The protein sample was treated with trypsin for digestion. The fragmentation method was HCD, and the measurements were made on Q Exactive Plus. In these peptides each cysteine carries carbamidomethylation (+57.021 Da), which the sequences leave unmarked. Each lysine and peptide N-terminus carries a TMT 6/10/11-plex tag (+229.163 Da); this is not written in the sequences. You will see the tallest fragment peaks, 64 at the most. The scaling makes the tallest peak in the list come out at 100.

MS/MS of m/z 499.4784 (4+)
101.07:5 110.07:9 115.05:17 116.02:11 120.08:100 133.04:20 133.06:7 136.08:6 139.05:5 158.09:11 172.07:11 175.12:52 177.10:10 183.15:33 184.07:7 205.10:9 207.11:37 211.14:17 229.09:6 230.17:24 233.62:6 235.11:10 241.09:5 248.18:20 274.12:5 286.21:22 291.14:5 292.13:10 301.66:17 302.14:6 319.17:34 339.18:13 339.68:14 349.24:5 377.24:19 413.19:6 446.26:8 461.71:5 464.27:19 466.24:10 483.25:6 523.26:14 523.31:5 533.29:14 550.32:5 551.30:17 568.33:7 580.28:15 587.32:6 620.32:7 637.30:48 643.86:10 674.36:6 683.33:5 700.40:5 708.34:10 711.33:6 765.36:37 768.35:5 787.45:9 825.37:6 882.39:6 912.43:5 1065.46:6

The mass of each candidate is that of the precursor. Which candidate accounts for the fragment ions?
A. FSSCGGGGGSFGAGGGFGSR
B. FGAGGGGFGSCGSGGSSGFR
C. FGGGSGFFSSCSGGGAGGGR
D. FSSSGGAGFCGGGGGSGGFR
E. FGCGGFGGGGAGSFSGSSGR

Option A. Matched b and y ion counts: 17 for A, 4 for B, 2 for C, 7 for D and 5 for E.

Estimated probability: 99%
Matched peaks: 120.08 (imm(F)); 175.12 (y1); 637.30 (y7); 207.11 (internal SF-CO); 765.36 (y9); 319.17 (y3); 230.17 (cleaved tag); 133.04 (imm(C(cam))); 464.27 (b2); 377.24 (b1); 115.05 (internal GG); 551.30 (b3); 580.28 (y6); 523.26 (y5); 533.29 (b3-H2O); 172.07 (internal GGG); 158.09 (y1-NH3); 177.10 (internal FG-CO); 708.34 (y8); 292.13 (internal GSF); 466.24 (y4); 235.11 (internal SF); 205.10 (internal FG); 446.26 (b2-H2O); 711.33 (b4); 229.09 (internal GGGG); 233.62 (y4 2+); 302.14 (y3-NH3); 825.37 (b6); 1065.46 (b10-H2O); 882.39 (b7); 768.35 (b5); 523.31 (a3); 683.33 (a4); 274.12 (internal GSF-H2O); 349.24 (a1); 912.43 (y10)